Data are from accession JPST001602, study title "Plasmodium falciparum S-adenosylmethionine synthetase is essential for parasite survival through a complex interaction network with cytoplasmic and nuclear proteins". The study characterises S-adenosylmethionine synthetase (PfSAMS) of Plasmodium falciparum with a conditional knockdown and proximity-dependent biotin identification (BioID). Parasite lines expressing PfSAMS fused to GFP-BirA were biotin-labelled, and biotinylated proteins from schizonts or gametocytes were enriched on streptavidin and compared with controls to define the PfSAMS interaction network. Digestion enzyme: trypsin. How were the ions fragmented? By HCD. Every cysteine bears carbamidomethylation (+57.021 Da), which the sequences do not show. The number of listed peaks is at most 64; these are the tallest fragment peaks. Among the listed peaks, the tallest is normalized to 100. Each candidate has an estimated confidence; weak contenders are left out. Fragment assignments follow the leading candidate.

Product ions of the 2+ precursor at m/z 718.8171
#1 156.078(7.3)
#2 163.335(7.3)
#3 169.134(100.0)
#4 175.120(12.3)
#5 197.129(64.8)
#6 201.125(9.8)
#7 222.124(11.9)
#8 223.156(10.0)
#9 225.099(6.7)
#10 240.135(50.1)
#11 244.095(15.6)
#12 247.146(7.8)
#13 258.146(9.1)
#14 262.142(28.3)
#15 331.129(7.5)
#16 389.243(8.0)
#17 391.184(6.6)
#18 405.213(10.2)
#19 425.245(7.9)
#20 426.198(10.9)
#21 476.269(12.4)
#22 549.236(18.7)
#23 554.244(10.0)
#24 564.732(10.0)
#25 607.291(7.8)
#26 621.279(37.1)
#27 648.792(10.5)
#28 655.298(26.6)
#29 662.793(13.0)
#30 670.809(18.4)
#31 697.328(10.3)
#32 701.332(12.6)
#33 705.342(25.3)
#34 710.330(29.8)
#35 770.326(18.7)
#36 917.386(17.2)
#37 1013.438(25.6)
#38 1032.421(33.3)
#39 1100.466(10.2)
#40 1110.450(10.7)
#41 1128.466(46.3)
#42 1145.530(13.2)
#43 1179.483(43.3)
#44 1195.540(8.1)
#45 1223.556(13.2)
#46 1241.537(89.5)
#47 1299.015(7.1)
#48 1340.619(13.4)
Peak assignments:
- y2, 262.142
- y3, 391.184
- y4, 554.244
- y5, 655.298
- y6, 770.326
- y7, 917.386
- y8, 1032.421
- y9, 1179.483
- b2, 258.146
- b3, 405.213
- b2-H2O, 240.135
Proposed peptides:
1. EKFDFDTYEDK, 99%
Modified residues: none
Monoisotopic mass: 1435.6143 Da
Mass error: +3.7 ppm
Intensity explained: 26%
Bonds covered: 8 of 10
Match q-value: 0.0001
Precursor neutral mass: 1435.620 Da
Order not shown by the fragments: E1-K2, D10-K11